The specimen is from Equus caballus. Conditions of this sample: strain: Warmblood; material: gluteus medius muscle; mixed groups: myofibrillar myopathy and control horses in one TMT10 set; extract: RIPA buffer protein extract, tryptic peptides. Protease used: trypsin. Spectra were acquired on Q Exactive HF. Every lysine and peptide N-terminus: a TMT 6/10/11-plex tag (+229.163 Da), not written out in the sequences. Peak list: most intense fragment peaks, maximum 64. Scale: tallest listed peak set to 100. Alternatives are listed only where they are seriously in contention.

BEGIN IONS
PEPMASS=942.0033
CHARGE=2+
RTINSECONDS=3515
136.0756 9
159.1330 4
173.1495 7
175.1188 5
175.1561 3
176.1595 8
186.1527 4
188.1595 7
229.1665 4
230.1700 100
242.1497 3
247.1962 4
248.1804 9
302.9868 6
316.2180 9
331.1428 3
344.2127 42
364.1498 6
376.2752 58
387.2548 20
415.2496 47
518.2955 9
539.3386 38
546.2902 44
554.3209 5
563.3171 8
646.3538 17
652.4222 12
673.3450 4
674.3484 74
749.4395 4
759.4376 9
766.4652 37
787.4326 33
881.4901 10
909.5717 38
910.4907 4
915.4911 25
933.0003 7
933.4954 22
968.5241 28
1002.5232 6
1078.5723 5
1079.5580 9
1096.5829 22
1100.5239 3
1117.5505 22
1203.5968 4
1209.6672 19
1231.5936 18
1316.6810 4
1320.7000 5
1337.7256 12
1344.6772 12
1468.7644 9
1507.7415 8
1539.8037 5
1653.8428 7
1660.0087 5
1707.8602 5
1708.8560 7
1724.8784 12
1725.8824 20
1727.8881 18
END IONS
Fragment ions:
  376.28 y1 +K
  539.34 y2 +Y
  652.42 y3 +L
  766.47 y4 +N
  881.49 y5 +D
  968.52 y6 +S
  1096.58 y7 +Q
  1209.67 y8 +I
  1337.73 y9 +Q
  1468.76 y10 +M
  1539.80 y11 +A
  344.21 b1 +N
  415.25 b2 +A
  546.29 b3 +M
  674.35 b4 +Q
  787.43 b5 +I
  915.49 b6 +Q
  1002.52 b7 +S
  1117.55 b8 +D
  1231.59 b9 +N
  1344.68 b10 +L
  1507.74 b11 +Y
  749.44 y4-NH3
  1078.57 y7-H2O
  1079.56 y7-NH3
  1320.70 y9-NH3
  1100.52 b8-NH3
  316.22 a1
  387.25 a2
  518.30 a3
  646.35 a4
  759.44 a5
  1203.60 a9
  1316.68 a10
  933.00 parent-H2O++
  933.50 parent-NH3++
  242.15 internal-QI
  331.14 internal-AMQ
  136.08 imm(Y)
  230.17 tag ion
Sequences that fit:
* NAMQIQSDNLYK | confident, 99%
Modifications: only the fixed ones | Theoretical neutral mass: 1882.0024 Da | Precursor error: -5.5 ppm | Bonds covered: 11 of 11 | Protein match: Nebulin (NEB, F6U1P4) | Location: 1666-1677 | Protein's organism: Equus caballus | Precursor neutral mass: 1881.992 Da | Order not fixed by the main ion series: none